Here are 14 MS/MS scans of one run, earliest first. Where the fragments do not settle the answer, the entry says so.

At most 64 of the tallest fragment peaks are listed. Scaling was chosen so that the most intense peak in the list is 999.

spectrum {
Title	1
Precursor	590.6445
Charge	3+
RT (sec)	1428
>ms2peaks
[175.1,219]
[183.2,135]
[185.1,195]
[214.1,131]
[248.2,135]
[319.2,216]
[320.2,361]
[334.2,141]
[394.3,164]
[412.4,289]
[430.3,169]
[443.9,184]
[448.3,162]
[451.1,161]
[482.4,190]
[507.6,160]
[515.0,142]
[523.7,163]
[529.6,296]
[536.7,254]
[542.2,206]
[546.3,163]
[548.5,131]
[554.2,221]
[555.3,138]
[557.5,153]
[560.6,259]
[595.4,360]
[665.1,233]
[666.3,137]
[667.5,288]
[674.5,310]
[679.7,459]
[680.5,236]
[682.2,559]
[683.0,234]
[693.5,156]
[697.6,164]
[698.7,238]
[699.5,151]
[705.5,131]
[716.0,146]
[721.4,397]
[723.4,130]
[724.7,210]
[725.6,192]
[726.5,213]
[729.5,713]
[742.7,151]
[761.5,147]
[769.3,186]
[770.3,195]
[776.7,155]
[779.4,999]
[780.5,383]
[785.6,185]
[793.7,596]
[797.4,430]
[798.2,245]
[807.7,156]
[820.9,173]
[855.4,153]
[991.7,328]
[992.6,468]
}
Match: AIKVEQATKPSFESGR with a sodium ion in place of a proton (+21.982 Da); the site is not settled
Conf.: 0.90
Labelled peaks: 779.4 [y7], 729.5 [y13 2+], 793.7 [y14 2+], 682.2 [y6], 679.7 [y12 2+], 780.5 [y7 isotope], 595.4 [y5], 991.7 [b9], 674.5 [b6-NH3], 529.6 [y14 3+], 412.4 [b4], 683.0 [y6 isotope], 175.1 [y1], 319.2 [y3], 726.5 [b13 2+], 770.3 [b14 2+], 185.1 [b2], 430.3 [y4-H2O], 394.3 [b4-H2O], 448.3 [y4]

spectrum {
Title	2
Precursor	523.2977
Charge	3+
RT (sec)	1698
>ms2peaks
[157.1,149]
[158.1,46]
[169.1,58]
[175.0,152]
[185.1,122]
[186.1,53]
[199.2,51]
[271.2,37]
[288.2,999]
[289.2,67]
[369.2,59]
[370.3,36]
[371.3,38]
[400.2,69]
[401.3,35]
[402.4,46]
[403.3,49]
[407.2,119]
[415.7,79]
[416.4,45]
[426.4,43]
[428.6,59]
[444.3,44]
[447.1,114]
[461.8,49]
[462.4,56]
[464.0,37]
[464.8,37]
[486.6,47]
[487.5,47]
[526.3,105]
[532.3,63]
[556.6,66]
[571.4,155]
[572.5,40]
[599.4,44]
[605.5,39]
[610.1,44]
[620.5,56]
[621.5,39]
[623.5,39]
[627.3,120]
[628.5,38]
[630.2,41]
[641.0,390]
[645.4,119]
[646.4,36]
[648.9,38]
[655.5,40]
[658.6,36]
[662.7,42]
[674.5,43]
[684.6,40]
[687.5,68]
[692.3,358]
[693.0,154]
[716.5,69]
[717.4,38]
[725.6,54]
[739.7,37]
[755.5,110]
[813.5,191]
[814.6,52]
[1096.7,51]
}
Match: ALGEK[Carbamidomethyl]AKPALEDLR
Conf.: 0.70
Alternatives: ALGEKAK[Carbamidomethyl]PALEDLR [0.05]
Too few site-determining ions to place the modification firmly.
Labelled peaks, assuming the first: 288.2 [y2], 641.0 [b12 2+], 692.3 [y12 2+], 813.5 [y7], 175.0 [y1], 157.1 [a2 or y1-H2O], 185.1 [b2], 627.3 [b6], 407.2 [y7 2+], 645.4 [y5], 755.5 [b7], 716.5 [y6], 532.3 [y4], 814.6 [y7 isotope], 403.3 [y3], 371.3 [b4], 717.4 [y6 isotope], 271.2 [y2-NH3], 646.4 [y5 isotope]

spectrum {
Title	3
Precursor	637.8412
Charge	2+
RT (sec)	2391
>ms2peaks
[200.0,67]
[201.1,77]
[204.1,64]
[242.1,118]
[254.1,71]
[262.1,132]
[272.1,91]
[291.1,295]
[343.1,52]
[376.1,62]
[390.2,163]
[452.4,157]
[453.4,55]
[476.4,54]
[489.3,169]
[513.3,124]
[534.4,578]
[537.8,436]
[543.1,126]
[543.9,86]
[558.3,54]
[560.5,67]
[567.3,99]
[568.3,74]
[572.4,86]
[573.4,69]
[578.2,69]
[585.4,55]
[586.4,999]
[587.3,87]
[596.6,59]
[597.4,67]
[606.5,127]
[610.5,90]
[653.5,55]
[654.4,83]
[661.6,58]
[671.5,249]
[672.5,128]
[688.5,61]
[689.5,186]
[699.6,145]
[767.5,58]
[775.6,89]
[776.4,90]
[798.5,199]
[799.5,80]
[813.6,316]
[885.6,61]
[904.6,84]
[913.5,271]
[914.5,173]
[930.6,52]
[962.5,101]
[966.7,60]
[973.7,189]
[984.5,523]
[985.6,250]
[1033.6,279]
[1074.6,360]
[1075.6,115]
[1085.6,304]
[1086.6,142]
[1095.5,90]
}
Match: TVTC[Carbamidomethyl]NIPVVSGK
Conf.: 0.99
Theoretical neutral mass: 1273.6700 Da
Precursor mass error: -1.7 ppm
Cleavage: one end was not made by the enzyme
Labelled peaks: 586.4 [y6], 984.5 [b9], 537.8 [y10 2+], 1074.6 [y10], 813.6 [y8], 291.1 [y3], 985.6 [b9 isotope], 671.5 [b6-H2O], 973.7 [y9], 689.5 [b6], 489.3 [y5], 390.2 [y4], 699.6 [y7], 672.5 [b6-H2O isotope], 1075.6 [y10 isotope], 587.3 [y6 isotope], 201.1 [b2], 204.1 [y2], 885.6 [b8], 966.7 [b9-H2O], 558.3 [b5-H2O]

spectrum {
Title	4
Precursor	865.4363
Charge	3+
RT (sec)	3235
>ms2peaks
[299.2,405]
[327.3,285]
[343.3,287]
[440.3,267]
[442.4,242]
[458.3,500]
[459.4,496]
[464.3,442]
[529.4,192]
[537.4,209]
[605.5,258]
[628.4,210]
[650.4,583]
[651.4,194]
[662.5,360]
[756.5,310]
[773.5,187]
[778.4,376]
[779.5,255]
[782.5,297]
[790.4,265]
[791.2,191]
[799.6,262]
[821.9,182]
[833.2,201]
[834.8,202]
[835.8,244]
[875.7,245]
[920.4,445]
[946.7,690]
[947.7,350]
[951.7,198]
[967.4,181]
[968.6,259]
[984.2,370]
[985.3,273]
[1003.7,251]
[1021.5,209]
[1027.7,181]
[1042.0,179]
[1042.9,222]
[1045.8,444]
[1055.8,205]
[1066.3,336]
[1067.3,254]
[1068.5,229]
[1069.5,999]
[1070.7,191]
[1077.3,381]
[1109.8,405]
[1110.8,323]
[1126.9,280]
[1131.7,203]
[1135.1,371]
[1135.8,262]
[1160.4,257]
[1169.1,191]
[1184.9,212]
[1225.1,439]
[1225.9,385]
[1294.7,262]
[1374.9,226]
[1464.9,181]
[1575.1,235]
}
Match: not identified

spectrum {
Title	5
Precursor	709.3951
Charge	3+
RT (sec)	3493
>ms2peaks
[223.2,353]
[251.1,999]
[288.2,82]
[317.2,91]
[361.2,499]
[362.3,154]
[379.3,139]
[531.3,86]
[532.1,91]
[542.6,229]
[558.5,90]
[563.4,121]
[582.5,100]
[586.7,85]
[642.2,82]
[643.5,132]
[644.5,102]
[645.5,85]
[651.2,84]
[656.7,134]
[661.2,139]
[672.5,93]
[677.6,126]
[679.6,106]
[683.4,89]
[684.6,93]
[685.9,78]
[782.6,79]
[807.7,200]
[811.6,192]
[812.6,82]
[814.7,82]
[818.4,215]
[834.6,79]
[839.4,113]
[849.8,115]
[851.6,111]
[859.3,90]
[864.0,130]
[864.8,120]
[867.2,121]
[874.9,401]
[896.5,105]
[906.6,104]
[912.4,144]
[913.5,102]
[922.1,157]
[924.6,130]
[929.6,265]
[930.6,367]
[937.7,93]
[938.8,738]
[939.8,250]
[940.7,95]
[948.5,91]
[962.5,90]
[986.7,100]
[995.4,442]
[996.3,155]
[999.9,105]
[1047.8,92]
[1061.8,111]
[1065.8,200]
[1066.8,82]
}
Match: HLQLAIRNDEELNKLLGK with a sodium ion in place of a proton (+21.982 Da) (unlocalised)
Conf.: 0.90
Labelled peaks: 251.1 [b2], 938.8 [y16 2+], 361.2 [b3-H2O], 995.4 [y17 2+], 874.9 [y15 2+], 223.2 [a2], 929.6 [b8-NH3 or y16-H2O 2+], 1065.8 [y9], 362.3 [b3-H2O isotope], 379.3 [b3], 563.4 [b5], 1061.8 [b9], 896.5 [y8-H2O or b15-H2O 2+], 672.5 [y6], 317.2 [y3], 558.5 [y5], 531.3 [b9 2+], 1066.8 [y9 isotope], 782.6 [y13 2+]

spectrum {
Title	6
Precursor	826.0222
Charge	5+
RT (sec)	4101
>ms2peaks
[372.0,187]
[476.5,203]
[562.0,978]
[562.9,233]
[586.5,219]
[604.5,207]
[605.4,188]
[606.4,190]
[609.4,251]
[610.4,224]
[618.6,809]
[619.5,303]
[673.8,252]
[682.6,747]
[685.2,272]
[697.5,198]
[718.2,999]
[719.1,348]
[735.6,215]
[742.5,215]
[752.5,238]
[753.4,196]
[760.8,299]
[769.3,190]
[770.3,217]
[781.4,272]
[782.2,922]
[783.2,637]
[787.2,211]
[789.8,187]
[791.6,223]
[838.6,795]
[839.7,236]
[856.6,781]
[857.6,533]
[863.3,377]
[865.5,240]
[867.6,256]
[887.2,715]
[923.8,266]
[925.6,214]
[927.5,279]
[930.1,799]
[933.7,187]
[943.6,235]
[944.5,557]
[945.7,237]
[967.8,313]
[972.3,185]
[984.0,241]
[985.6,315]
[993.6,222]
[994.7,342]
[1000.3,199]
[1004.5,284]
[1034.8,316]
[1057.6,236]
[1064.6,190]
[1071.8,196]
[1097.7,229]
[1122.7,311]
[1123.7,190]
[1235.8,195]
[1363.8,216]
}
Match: no reliable match

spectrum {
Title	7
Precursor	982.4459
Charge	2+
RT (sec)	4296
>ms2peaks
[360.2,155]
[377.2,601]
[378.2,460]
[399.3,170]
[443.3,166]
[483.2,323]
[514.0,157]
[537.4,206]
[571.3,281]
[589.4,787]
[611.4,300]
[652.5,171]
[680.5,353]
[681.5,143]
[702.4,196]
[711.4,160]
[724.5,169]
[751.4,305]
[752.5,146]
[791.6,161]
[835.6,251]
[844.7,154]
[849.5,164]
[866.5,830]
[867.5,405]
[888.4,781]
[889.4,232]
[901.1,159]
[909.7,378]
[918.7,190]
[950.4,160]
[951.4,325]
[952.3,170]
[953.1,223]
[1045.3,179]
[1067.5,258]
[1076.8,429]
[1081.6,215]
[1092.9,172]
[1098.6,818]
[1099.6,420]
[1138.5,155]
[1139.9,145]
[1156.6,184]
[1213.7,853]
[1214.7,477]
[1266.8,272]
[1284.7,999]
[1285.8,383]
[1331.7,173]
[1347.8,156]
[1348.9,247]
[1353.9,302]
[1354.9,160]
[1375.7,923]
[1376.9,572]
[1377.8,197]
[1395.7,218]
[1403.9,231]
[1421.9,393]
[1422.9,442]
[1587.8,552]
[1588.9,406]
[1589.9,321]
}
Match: FFTFHADIC[Carbamidomethyl]TLPDTEK and a sodium ion in place of a proton (+21.982 Da), position not fixed by the fragments
Conf.: 0.90
Labelled peaks: 1284.7 [y11], 1213.7 [y10], 866.5 [b7], 1098.6 [y9], 377.2 [y3], 1587.8 [b13], 1214.7 [y10 isotope], 1099.6 [y9 isotope], 1588.9 [b13 isotope], 867.5 [b7 isotope], 1421.9 [y12], 1285.8 [y11 isotope], 680.5 [b5], 751.4 [b6], 1353.9 [b11], 611.4 [y5], 1266.8 [y11-H2O], 835.6 [y14 2+], 1081.6 [y9-NH3], 652.5 [a5], 724.5 [y6], 849.5 [b7-NH3], 711.4 [y12 2+], 1354.9 [b11 isotope], 360.2 [y3-NH3], 752.5 [b6 isotope], 681.5 [b5 isotope]

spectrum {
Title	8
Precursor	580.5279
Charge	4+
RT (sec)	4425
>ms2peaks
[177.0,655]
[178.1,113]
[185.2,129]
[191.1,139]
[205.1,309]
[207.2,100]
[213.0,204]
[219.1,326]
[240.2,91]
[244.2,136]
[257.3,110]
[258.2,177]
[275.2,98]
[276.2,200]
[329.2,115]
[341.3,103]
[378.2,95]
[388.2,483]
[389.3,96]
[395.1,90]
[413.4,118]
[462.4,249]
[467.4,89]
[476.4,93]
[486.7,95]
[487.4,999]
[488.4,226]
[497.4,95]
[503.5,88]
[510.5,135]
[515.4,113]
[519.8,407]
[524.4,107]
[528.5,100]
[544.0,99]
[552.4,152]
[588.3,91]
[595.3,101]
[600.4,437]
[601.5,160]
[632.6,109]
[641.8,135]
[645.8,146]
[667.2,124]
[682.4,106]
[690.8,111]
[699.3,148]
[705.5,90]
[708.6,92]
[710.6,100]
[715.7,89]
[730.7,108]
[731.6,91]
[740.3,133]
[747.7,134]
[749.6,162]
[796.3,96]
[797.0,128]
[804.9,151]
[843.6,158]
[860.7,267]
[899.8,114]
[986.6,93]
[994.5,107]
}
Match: GFAFVTFDDHDSVDKIVIQK + a calcium ion in place of two protons (+37.947 Da) (site open)
Conf.: 0.90
Labelled peaks: 487.4 [y4], 177.0 [a2], 388.2 [y3], 600.4 [y5], 519.8 [b9 2+], 205.1 [b2], 488.4 [y4 isotope], 276.2 [b3], 601.5 [y5 isotope], 843.6 [y7], 645.8 [b11 2+], 244.2 [y4 2+], 595.3 [a6], 275.2 [y2], 389.3 [y3 isotope], 796.3 [b14 2+], 588.3 [b10 2+]

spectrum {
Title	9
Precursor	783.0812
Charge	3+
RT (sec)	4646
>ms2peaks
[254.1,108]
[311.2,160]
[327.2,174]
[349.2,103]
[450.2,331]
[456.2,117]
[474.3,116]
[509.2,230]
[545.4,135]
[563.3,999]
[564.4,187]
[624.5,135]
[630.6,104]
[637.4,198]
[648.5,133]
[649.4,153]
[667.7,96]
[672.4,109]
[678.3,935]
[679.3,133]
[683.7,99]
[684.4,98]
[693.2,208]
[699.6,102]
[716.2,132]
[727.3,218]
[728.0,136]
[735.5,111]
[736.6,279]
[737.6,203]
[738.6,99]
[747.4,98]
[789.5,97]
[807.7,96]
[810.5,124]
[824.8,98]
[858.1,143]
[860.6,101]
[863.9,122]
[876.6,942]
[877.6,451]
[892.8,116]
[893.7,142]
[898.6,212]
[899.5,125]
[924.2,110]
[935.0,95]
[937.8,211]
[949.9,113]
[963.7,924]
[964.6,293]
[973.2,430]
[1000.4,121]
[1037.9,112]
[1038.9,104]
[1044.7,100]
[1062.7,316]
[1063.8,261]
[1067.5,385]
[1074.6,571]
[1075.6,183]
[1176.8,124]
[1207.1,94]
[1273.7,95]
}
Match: LTGMAFRVPTPNVSVVDLTC[Carbamidomethyl]R[Methyl]
Conf.: 0.90
Theoretical neutral mass: 2346.2188 Da
Precursor mass error: +1.3 ppm
Labelled peaks: 563.3 [y4], 876.6 [b8 or y7], 678.3 [y5], 963.7 [y8], 1074.6 [b10], 973.2 [y17 2+], 1067.5 [y19 2+], 450.2 [y3], 1062.7 [y9], 964.6 [y8 isotope], 736.6 [y13 2+ or b14 2+], 1063.8 [y9 isotope], 937.8 [y16 2+], 693.2 [b13 2+], 637.4 [y11 2+], 564.4 [y4 isotope], 1075.6 [b10 isotope], 679.3 [y5 isotope], 1176.8 [y10], 1000.4 [b19 2+], 456.2 [b5-H2O], 474.3 [b5], 949.9 [b18 2+], 349.2 [y2], 1273.7 [y11]

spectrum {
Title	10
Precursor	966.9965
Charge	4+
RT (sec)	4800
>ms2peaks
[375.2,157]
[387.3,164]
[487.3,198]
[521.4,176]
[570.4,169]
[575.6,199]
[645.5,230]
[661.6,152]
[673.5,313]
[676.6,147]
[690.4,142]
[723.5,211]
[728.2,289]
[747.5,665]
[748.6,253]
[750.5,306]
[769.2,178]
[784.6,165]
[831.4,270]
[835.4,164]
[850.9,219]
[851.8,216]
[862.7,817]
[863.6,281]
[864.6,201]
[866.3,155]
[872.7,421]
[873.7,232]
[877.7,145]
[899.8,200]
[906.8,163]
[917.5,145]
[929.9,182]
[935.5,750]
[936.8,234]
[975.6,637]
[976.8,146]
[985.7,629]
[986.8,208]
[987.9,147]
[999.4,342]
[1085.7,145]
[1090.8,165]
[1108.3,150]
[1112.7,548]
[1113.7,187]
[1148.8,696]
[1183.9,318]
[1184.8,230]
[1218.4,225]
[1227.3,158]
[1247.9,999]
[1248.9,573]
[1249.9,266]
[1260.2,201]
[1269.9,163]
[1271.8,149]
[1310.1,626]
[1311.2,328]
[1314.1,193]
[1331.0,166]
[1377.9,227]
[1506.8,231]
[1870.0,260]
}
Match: KGSITSVQAIYVPADDLTDPAPATTFAHLDATTVLSR with a sodium ion in place of a proton (+21.982 Da) (unlocalised)
Conf.: 0.90
Labelled peaks: 1247.9 [b12], 862.7 [y8], 1148.8 [b11], 747.5 [y7], 975.6 [y9], 985.7 [b10], 1310.1 [y25 2+], 1248.9 [b12 isotope], 1112.7 [y10], 872.7 [b9], 999.4 [b19 2+], 1183.9 [y11], 673.5 [b7], 863.6 [y8 isotope], 748.6 [y7 isotope], 873.7 [b9 isotope], 645.5 [a7], 1184.8 [y11 isotope], 986.8 [b10 isotope], 575.6 [y5], 487.3 [b5], 1113.7 [y10 isotope], 1331.0 [y12], 784.6 [b8-NH3], 1090.8 [y21-H2O 2+], 906.8 [y26 3+], 375.2 [y3], 676.6 [y6], 976.8 [y9 isotope]

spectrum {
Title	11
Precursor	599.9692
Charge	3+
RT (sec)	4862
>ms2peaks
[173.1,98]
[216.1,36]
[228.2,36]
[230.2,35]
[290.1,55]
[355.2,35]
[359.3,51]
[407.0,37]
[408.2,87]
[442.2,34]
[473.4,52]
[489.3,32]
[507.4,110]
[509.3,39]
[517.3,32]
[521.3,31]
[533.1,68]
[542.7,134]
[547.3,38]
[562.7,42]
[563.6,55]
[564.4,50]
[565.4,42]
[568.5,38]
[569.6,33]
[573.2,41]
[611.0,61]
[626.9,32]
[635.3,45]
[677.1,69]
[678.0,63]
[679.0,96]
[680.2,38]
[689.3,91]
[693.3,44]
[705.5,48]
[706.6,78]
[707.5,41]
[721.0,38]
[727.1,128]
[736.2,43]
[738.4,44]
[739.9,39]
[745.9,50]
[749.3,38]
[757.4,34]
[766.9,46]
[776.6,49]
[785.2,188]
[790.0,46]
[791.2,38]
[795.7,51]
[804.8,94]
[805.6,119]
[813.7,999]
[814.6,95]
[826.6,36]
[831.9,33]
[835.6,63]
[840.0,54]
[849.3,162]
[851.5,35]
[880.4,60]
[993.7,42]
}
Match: TAGPSVSELIVQAVSSSK + a calcium ion in place of two protons (+37.947 Da) (site open)
Conf.: 0.90
Labelled peaks: 813.7 [y16 2+], 785.2 [y15 2+], 849.3 [y17 2+], 805.6 [y8], 507.4 [y5], 173.1 [b2], 804.8 [y16-H2O 2+ or y16-NH3 2+], 689.3 [y7-NH3], 408.2 [y4], 880.4 [b9], 749.3 [b8-H2O], 230.2 [b3]

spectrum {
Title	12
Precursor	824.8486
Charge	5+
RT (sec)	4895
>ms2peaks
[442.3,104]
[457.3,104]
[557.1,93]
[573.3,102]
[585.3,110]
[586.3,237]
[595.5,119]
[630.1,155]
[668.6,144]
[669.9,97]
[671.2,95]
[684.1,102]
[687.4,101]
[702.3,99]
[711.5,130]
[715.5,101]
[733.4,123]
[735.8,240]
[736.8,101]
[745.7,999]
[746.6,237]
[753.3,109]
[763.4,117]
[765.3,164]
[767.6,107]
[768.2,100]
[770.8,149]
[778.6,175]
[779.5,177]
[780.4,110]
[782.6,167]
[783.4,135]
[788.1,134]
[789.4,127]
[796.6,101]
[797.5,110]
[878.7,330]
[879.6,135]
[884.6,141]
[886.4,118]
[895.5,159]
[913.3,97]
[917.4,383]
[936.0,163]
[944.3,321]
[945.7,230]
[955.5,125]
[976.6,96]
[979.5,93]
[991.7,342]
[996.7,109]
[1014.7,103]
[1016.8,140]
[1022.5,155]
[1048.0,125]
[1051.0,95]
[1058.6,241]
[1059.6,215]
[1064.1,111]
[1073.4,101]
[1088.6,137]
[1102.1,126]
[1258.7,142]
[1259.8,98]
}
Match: no reliable match

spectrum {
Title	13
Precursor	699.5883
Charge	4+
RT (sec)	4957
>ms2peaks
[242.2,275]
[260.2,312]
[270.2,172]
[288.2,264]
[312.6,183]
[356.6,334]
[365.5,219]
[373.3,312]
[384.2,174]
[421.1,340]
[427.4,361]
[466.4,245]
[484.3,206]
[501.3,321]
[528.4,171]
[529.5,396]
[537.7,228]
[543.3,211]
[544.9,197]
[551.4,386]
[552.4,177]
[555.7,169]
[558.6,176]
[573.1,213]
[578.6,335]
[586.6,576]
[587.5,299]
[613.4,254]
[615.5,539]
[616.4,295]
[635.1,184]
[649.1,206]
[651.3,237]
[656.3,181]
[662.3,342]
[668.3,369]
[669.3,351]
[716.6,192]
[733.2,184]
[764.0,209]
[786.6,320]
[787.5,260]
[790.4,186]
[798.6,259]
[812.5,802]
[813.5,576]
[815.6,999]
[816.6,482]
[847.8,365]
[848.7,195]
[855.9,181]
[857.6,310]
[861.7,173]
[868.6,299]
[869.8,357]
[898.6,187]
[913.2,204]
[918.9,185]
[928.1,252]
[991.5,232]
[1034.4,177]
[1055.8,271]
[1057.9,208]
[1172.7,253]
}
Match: no peptide assigned

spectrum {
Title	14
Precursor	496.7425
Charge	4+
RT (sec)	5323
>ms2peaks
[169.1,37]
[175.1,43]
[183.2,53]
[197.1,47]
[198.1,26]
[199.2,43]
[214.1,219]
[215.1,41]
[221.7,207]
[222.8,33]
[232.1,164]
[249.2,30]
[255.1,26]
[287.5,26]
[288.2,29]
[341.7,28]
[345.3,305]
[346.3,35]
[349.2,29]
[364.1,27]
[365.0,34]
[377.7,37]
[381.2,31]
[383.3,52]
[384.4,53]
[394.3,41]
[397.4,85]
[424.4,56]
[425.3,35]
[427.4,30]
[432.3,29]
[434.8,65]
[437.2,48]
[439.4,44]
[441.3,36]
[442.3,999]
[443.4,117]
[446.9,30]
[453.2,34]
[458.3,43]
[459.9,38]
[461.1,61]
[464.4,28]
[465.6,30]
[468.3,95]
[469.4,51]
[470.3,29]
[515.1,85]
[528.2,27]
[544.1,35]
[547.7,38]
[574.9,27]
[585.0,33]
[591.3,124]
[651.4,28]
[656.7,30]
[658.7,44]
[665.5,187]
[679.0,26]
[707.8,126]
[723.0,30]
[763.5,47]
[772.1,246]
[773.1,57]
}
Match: VNPTVFFDIAVDGEPLGR and a calcium ion in place of two protons (+37.947 Da), position not fixed by the fragments
Conf.: 0.40
Labelled peaks: 442.3 [y4], 345.3 [y3], 772.1 [b14 2+], 214.1 [b2], 221.7 [y4 2+], 232.1 [y2], 591.3 [y5-H2O], 443.4 [y4 isotope], 175.1 [y1]

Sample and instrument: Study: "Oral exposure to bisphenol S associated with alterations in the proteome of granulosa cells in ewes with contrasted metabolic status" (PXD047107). The sample derives from Ovis aries. Granulosa cells lysed in SDS buffer; 50 µg protein run on SDS-PAGE, cut into 4 strips, in-gel reduced, alkylated, trypsin digested, C18 cleaned; nanoLC (C18, 90 min gradient) on LTQ Orbitrap Velos Pro, positive DDA top-20 CID. Proteins were subjected to digestion with trypsin. Instrument: LTQ Orbitrap Velos. Expect fragment mass errors of up to 0.5 m/z.